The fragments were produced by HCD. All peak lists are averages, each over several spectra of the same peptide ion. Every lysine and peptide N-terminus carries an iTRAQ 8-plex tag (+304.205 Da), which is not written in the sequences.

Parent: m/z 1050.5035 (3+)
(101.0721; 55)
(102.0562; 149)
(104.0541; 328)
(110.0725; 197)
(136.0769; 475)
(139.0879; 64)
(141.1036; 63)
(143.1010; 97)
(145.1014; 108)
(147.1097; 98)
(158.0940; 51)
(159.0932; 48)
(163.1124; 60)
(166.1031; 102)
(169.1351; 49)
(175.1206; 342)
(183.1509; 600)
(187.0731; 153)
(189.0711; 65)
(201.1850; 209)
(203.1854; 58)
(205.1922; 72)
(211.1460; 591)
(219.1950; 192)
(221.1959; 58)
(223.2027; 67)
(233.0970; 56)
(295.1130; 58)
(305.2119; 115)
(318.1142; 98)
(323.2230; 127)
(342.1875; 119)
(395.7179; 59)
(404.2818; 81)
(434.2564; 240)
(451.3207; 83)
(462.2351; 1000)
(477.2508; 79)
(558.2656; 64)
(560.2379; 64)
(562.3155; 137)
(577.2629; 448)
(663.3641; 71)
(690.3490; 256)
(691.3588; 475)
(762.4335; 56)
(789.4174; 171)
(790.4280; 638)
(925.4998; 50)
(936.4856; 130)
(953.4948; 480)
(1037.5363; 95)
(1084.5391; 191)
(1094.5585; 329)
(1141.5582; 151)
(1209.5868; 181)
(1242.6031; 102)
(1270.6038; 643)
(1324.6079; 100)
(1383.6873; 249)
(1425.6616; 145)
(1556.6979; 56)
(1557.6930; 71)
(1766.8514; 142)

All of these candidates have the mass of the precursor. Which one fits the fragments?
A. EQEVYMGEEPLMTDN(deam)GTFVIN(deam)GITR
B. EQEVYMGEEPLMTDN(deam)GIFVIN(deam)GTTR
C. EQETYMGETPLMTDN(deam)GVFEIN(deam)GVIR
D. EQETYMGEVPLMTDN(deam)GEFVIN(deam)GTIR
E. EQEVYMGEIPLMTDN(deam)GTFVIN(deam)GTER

E
Matched fragment ions of the b and y series: 9 for A, 9 for B, 4 for C, 4 for D and 22 for E.

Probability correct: 0.99
Peak labels:
101.0721 → Q immonium
102.0562 → E immonium
104.0541 → M immonium
136.0769 → Y immonium
158.0940 → y1-NH3
175.1206 → y1
183.1509 → internal IP-CO
187.0731 → internal GE
189.0711 → internal MG
211.1460 → internal IP
233.0970 → internal MT
295.1130 → internal YM
305.2119 → intact tag
318.1142 → internal MGE
342.1875 → internal PLM
434.2564 → b1
462.2351 → y4
558.2656 → internal PLMTD
560.2379 → y5-NH3
562.3155 → b2
577.2629 → y5
663.3641 → a3
690.3490 → y6
691.3588 → b3
762.4335 → a4
789.4174 → y7
790.4280 → b4
925.4998 → a5
936.4856 → y8
953.4948 → b5
1037.5363 → y9
1084.5391 → b6
1094.5585 → y10
1141.5582 → b7
1209.5868 → y11
1242.6031 → a8
1270.6038 → b8
1324.6079 → y12
1383.6873 → b9
1425.6616 → y13
1556.6979 → y14
1557.6930 → y14 isotope
1766.8514 → y16